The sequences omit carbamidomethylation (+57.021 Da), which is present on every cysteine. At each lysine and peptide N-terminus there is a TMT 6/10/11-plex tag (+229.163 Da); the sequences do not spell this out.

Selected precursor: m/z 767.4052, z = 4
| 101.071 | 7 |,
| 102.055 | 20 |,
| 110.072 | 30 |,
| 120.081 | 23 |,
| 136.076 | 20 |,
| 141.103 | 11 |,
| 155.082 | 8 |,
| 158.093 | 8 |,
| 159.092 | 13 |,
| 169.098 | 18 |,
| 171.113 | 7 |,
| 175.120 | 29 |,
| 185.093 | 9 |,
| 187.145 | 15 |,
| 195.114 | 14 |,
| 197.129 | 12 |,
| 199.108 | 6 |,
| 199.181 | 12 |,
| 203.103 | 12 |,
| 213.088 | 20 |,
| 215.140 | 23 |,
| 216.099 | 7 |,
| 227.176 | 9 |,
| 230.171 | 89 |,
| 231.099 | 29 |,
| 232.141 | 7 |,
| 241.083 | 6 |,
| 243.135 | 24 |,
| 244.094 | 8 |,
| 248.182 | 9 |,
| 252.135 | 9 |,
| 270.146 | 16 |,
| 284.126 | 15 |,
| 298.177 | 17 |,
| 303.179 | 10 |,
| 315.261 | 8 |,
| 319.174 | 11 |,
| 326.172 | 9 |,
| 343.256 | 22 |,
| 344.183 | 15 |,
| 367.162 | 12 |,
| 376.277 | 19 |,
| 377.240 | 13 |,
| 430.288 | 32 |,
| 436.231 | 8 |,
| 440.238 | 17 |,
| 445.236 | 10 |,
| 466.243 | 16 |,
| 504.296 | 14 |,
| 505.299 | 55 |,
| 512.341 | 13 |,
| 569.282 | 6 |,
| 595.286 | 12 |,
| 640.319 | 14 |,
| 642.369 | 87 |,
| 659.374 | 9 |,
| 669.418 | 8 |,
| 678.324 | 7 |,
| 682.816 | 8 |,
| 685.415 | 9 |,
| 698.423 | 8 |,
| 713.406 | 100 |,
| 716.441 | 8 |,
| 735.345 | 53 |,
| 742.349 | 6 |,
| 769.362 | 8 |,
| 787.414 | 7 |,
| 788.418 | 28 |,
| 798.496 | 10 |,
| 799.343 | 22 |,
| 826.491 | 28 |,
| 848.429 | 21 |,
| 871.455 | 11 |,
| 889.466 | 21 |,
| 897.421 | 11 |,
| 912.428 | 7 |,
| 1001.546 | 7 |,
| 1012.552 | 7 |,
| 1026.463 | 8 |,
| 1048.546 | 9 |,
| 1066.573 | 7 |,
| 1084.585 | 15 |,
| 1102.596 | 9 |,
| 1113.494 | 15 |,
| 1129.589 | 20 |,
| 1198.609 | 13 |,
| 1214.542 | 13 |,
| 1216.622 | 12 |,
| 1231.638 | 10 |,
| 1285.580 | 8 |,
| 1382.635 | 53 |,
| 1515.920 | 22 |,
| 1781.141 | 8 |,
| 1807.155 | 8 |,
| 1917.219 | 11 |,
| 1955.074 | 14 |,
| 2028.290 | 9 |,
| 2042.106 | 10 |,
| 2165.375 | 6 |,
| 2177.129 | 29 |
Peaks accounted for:
175.12	y1+
232.14	y2+
319.17	y3+
466.24	y4+
595.29	y5+
799.34	y7+
912.43	y8+
678.32	y12++
343.26	b1+
430.29	b2+
642.37	b4+
713.41	b5+
826.49	b6+
669.42	b9++
1955.07	b14+
2042.11	b15+
158.09	y1-NH3+
735.35	y7-CH4SO+
848.43	y8-CH4SO+
1048.55	y10-CH4SO+
2177.13	y18-CH4SO+
1012.55	b15-H2O++
315.26	a1+
685.42	a5+
798.50	a6+
284.13	internal PDA
512.34	internal PGK
698.42	internal PGKW
101.07	imm(Q)
102.06	imm(E)
120.08	imm(F)
159.09	imm(W)
230.17	tag ion
Candidate: LSPDAIPGKWTSQDSLLGM(+15.99)EFSGR - 99%
PTMs: oxidation on M19; Monoisotopic mass: 3065.5898 Da; Explained intensity: 45%; Bonds covered: 16 of 23; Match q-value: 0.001; Protein's organism: Homo sapiens; Observed mass: 3065.592 Da; Order taken from the database: P3-D4, P7-K9, W10-S12, Q13-D14, G18-M19

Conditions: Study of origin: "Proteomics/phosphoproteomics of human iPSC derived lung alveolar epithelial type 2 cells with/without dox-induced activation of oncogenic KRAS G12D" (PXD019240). Origin (species): Homo sapiens. Conditions of this sample: strain: iPSC line with NKX2-1 GFP and SFTPC tdTomato reporters; material: iPSC-derived alveolar epithelial type 2 cells; genotype: doxycycline-inducible KRAS G12D in AAVS1; extract: whole proteome; tmt mix: doxycycline vs vehicle. The protease here was trypsin. Instrument of acquisition: Q Exactive HF-X. Fragment m/z values are singly charged equivalents where a charge could be assigned, and as recorded otherwise.